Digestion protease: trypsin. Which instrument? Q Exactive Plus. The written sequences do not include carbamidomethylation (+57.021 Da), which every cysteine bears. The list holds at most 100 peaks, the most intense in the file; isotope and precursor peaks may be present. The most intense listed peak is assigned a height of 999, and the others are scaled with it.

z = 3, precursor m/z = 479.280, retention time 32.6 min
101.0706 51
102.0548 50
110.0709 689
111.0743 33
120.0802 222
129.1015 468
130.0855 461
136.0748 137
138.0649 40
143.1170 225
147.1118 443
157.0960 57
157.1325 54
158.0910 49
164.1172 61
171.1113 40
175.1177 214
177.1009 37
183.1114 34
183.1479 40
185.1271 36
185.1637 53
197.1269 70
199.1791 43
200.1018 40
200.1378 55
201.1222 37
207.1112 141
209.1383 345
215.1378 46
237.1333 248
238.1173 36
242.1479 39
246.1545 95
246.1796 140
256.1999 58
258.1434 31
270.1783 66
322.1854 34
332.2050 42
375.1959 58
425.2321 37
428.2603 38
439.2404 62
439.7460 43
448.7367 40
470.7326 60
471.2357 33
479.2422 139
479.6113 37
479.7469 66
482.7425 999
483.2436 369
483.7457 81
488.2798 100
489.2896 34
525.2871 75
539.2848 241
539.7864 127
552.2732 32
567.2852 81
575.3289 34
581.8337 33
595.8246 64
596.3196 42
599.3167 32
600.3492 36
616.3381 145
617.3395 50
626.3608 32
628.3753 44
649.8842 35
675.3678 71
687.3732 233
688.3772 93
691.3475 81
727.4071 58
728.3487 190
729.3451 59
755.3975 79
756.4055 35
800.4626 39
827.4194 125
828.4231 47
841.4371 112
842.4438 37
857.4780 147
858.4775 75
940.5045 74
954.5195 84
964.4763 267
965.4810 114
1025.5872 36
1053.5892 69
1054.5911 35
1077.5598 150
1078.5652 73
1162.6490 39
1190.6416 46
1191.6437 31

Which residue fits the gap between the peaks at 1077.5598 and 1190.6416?
gap=113.0818; residue=leucine or isoleucine (L/I); residue mass=113.0841

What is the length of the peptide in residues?
12 residues long.

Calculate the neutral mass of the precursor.
Multiplying (m/z − 1.00728) by 3 gives a neutral mass of 1434.818 Da.

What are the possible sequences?
HVLIRDDDILVK (confidence 0.99)

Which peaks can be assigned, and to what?
mz,ion
110.0709,Imm-H
111.0743,Imm-H isotope
129.1015,y1-H2O
130.0855,y1-NH3
147.1118,y1
209.1383,a2
237.1333,b2
246.1796,y2
332.2050,b3-H2O
425.2321,b7^2
482.7425,b8^2
483.2436,b8^2 isotope
483.7457,b8^2 2nd isotope
539.2848,b9^2
539.7864,b9^2 isotope
595.8246,b10^2
600.3492,y10^2
649.8842,y11^2
964.4763,b8
965.4810,b8 isotope
1077.5598,b9
1078.5652,b9 isotope
1162.6490,a10
1190.6416,b10
1191.6437,b10 isotope

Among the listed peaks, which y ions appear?
y1, y2, y10 and y11.

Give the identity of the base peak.
m/z 482.7425 = b8^2; the first 8 residues (HVLIRDDD), charge 2+.

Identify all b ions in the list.
b2, b7, b8, b9 and b10.

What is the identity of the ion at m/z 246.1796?
The signal at m/z 246.1796 corresponds to y2, namely the last 2 residues (VK), charge 1+.